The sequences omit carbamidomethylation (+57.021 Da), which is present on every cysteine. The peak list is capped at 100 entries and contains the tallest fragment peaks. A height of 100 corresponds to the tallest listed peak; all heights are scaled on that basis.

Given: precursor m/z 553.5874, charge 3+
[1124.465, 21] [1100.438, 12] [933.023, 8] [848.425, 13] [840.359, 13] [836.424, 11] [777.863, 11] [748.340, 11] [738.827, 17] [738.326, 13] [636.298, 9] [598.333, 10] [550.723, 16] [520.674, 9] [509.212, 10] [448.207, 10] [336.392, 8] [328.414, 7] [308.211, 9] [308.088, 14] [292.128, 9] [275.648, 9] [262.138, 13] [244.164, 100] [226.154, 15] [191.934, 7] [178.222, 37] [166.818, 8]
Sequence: YQDRYNMELSDPK, 90%
Elemental formula: C71H107N19O25S
Share of listed intensity explained: 41%
Bond coverage: 5 of 12
Organism: Mycolicibacterium smegmatis
Order not fixed by the main ion series: D3-N6, M7-E8, L9-D11, P12-K13
Identified fragments: 226.15 y2-H2O+; 244.16 y2+; 292.13 b2+; 550.72 b8++; 748.34 y12++; 840.36 b6+; 1100.44 b8+

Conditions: The biological material was derived from Mycolicibacterium smegmatis. Recorded for this sample: material: cells; genotype: CarD-FLAG; treatment: anhydrotetracycline induction; dose: 1 ng/mL anhydrotetracycline; time: stationary phase (24 h); medium: Middlebrook 7H9 with 0.2% glycerol and 0.05% Tween 80; extract: anti-FLAG immunoprecipitation eluate. Proteolysis: trypsin. The peptide ions were fragmented by HCD; the mass spectrometer was Orbitrap Fusion Lumos.